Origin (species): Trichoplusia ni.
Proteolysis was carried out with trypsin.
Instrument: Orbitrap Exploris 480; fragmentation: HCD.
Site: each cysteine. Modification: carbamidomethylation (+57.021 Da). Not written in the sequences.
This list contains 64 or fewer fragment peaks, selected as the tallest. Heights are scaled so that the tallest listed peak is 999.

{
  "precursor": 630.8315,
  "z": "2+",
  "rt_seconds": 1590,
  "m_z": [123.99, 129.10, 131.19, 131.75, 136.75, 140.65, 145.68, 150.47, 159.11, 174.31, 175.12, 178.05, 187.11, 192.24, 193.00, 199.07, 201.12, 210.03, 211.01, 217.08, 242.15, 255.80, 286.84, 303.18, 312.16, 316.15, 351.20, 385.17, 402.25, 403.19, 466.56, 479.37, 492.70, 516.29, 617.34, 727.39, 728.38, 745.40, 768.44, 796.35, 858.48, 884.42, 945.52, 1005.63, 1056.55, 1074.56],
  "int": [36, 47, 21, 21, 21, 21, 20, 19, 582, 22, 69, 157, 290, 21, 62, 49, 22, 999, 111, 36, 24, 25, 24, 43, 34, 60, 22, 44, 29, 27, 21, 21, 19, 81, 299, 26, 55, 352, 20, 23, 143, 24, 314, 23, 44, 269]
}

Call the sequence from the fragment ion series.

The precursor sits at m/z 630.8315 with charge 2+, so the neutral mass is 1259.648 Da.

y ladder as read from the C-terminus, with water plus a proton (19.018) as the base:
y1 175.12: +156.10 = R
y2 303.18: +128.06 = Q
y3 402.25: +99.07 = V
y4 516.29: +114.04 = N
y5 617.34: +101.05 = T
y6 745.40: +128.06 = Q
y7 858.48: +113.08 = L/I
y8 945.52: +87.04 = S
y9 1074.56: +129.04 = E
From the final y ion to the whole peptide (MH+): 186.10 = a gap that may be W, or S + V (this step gives no order)

Stepping through the b ions from the N-terminus, beginning from a proton (1.007):
b2 187.11: +186.10 = a gap that may be S + V (this step gives no order)
b3 316.15: +129.04 = E
b4 403.19: +87.04 = S

Result: <gap 186.10>ESLQTNVQR, incomplete where a mass is shown. Read L as L or I.

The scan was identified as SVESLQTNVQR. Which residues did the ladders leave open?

- SV: calculated 186.100, observed 186.10
Whole peptide: calculated 1259.647 Da, measured 1259.648.

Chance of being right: 0.99
Matched peaks:
159.11  a(2)
745.40  y(6)
945.52  y(8)
617.34  y(5)
187.11  b(2)
1074.56  y(9)
858.48  y(7)
516.29  y(4)
175.12  y(1)
316.15  b(3)
728.38  y(6)-NH3
199.07  internal ES-H2O
385.17  b(4)-H2O
1056.55  y(9)-H2O
303.18  y(2)
217.08  internal ES
402.25  y(3)
403.19  b(4)
727.39  y(6)-H2O
242.15  internal LQ
201.12  internal SL